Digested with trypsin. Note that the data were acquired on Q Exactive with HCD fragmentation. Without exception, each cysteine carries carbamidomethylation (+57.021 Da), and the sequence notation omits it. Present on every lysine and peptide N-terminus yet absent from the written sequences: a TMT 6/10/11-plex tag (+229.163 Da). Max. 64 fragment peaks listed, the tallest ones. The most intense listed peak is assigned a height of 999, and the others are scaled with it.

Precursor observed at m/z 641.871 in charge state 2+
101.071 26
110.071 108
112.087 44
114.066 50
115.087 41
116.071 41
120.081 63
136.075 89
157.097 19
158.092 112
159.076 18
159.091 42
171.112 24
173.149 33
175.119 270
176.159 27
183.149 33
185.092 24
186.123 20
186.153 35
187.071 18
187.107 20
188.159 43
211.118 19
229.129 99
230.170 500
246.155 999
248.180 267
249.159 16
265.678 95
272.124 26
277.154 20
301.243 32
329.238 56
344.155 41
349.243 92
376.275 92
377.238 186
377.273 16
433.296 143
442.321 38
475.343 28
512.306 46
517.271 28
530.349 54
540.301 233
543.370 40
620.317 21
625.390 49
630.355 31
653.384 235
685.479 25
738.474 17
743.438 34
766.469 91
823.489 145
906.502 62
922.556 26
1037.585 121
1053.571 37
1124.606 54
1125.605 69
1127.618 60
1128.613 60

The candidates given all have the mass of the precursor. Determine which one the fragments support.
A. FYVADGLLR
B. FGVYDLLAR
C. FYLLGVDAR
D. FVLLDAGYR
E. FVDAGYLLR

C - FYLLGVDAR.

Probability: 99%
Peaks accounted for: 112.087 = imm(R-NH3), 120.081 = imm(F), 136.075 = imm(Y), 157.097 = internal GV, 158.092 = y(1)-NH3, 159.076 = internal DA-CO, 171.112 = internal LG, 175.119 = y(1), 187.071 = internal DA, 229.129 = y(2)-NH3, 230.170 = intact tag, 246.155 = y(2), 249.159 = internal YL-CO, 272.124 = internal GVD, 277.154 = internal YL, 344.155 = y(3)-NH3, 349.243 = a(1), 377.238 = b(1), 512.306 = a(2), 517.271 = y(5), 540.301 = b(2), 625.390 = a(3), 630.355 = y(6), 653.384 = b(3), 738.474 = a(4), 743.438 = y(7), 766.469 = b(4), 823.489 = b(5), 906.502 = y(8), 922.556 = b(6), 1037.585 = b(7)